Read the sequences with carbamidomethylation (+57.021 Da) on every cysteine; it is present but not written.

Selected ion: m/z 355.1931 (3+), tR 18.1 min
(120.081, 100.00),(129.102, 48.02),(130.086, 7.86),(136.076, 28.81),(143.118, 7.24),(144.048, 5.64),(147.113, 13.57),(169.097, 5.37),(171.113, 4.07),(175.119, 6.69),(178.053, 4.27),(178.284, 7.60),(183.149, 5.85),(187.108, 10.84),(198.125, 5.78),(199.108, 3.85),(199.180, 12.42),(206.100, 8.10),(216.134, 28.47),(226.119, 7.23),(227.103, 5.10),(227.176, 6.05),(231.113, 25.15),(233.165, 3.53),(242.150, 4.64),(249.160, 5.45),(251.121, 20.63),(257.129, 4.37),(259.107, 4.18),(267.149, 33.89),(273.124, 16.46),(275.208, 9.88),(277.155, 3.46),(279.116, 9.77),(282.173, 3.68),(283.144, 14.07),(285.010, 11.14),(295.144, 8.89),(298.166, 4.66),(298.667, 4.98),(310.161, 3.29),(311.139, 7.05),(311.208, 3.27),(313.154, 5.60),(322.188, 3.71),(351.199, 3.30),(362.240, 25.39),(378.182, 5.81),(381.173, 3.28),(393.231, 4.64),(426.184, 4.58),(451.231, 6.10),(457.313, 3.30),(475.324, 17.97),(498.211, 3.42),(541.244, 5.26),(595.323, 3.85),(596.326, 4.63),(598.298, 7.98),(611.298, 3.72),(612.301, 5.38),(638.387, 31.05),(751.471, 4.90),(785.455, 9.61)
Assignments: 147.113 -> y1 +K, 275.208 -> y2 +K, 362.240 -> y3 +S, 475.324 -> y4 +L, 638.387 -> y5 +Y, 785.455 -> y6 +F, 393.231 -> y6(2+), 279.116 -> b2 +MF, 426.184 -> b3 +F, 129.102 -> y1-H2O, 130.086 -> y1-NH3, 457.313 -> y4-H2O, 251.121 -> a2, 198.125 -> internal SK-H2O, 216.134 -> internal SK, 249.160 -> internal YL-CO, 267.149 -> internal FF-CO, 277.155 -> internal YL, 283.144 -> internal FY-CO, 295.144 -> internal FF, 311.139 -> internal FY, 120.081 -> immonium F, 136.076 -> immonium Y
Sequence: MFFYLSKK 99%
Mods: none
Formula: C53H78N10O11S
Mass error: +0.2 ppm
Share of listed intensity explained: 63%
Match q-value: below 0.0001
Observed mass: 1062.557 Da
Order not fixed by the main ion series: M1-F2

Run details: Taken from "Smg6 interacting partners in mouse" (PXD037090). The sample was obtained from Mus musculus. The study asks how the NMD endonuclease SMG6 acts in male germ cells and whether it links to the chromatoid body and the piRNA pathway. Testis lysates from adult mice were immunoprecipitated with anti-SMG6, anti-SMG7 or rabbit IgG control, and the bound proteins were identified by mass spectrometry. Sample details: material: chromatoid body from testis; genotype: control (Smg6 floxed, Ngn3-Cre negative); extract: DDX4 immunoprecipitation (chromatoid body isolation). Enzyme used for proteolysis: trypsin. The instrument in this experiment was LTQ Orbitrap Elite; ions were fragmented by HCD.